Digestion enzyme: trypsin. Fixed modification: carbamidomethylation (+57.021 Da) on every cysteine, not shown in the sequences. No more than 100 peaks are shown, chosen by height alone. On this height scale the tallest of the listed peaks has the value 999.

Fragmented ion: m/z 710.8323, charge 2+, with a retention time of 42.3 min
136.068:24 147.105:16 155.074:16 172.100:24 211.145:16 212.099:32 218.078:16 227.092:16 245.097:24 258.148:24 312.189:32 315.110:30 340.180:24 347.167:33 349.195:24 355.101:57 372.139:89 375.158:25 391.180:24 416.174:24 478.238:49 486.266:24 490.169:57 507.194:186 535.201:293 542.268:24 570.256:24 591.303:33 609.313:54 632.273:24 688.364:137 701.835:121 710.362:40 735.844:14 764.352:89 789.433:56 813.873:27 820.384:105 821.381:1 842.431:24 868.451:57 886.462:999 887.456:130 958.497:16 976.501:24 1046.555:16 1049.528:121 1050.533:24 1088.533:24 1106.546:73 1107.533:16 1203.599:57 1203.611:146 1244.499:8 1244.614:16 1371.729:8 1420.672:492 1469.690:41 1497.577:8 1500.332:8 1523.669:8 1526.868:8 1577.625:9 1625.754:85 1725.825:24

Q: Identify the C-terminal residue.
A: Lysine (K)

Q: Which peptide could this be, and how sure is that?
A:
- CGPGYPTPLEAMK: 99%

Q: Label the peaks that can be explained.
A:
211.145	internal PL
312.189	internal TPL
315.110	b3
349.195	y3
372.139	b4
478.238	y4
535.201	b5
542.268	internal PLEAM
591.303	y5
632.273	b6
688.364	y6
701.835	precursor-H2O++
789.433	y7
868.451	y8-H2O
886.462	y8
887.456	y8 iso1
1049.528	y9
1050.533	y9 iso1
1088.533	y10-H2O
1106.546	y10
1107.533	y10 iso1
1203.611	y11
1420.672	precursor

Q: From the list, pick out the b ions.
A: b3, b4, b5 and b6.

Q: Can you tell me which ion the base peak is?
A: The peak at m/z 886.462 is assigned to y8, which represents the last 8 residues (PTPLEAMK), charge 1+.

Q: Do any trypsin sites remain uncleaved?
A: No missed cleavages.

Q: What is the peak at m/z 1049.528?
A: m/z 1049.528 is labelled y9, which refers to the last 9 residues (YPTPLEAMK), charge 1+.